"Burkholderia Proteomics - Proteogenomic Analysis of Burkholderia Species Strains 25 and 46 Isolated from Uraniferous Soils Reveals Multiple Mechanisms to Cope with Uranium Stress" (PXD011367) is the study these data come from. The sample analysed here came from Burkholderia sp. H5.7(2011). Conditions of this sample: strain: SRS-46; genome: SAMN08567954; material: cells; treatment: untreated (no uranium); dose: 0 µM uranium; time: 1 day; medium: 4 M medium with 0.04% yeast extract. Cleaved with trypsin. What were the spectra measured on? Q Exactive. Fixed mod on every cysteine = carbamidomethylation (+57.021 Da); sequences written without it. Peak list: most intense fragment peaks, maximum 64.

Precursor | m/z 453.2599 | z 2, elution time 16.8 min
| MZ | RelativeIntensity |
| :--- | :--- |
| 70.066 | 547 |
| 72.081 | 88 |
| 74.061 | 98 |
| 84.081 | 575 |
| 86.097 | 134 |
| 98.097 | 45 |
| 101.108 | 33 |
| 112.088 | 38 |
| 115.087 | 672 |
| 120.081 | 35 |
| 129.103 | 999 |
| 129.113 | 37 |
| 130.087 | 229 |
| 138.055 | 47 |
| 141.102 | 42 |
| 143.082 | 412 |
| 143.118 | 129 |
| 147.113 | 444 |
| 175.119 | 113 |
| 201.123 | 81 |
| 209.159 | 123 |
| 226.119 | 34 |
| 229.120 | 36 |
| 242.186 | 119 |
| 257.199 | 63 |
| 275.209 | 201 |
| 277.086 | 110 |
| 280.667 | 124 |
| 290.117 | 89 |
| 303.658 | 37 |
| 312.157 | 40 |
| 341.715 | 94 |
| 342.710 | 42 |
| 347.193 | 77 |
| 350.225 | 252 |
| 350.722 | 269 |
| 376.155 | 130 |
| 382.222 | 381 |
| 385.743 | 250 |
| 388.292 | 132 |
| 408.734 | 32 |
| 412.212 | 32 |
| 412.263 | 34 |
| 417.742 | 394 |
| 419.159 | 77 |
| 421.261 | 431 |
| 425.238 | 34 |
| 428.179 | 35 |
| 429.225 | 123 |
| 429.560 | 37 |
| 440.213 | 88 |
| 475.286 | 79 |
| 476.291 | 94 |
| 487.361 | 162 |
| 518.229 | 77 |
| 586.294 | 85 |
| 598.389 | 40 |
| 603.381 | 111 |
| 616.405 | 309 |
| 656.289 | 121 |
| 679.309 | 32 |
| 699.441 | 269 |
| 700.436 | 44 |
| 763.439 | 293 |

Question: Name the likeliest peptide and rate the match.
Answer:
1) AAM(ox)EVLKK | 0.99

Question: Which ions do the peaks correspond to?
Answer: 147.113 -> y1 +K, 275.209 -> y2 +K, 388.292 -> y3 +L, 487.361 -> y4 +V, 616.405 -> y5 +E, 763.439 -> y6 +M(ox), 382.222 -> y6++, 417.742 -> y7++ +A, 143.082 -> b2 +AA, 290.117 -> b3 +M(ox), 419.159 -> b4 +E, 518.229 -> b5 +V, 129.103 -> y1-H2O, 130.087 -> y1-NH3, 257.199 -> y2-H2O, 598.389 -> y5-H2O, 699.441 -> y6-CH4SO, 350.225 -> y6-CH4SO++, 385.743 -> y7-CH4SO++, 408.734 -> y7-H2O++, 226.119 -> b3-CH4SO, 115.087 -> a2, 421.261 -> prec-CH4SO++, 376.155 -> internal M(ox)EV, 72.081 -> imm. V, 84.081 -> imm. K-NH3, 86.097 -> imm. L/I, 101.108 -> imm. K

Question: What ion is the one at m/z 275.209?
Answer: The ion y2 accounts for m/z 275.209: the last 2 residues (KK), charge 1+.

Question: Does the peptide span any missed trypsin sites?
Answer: Number missed: 1, directly after K7.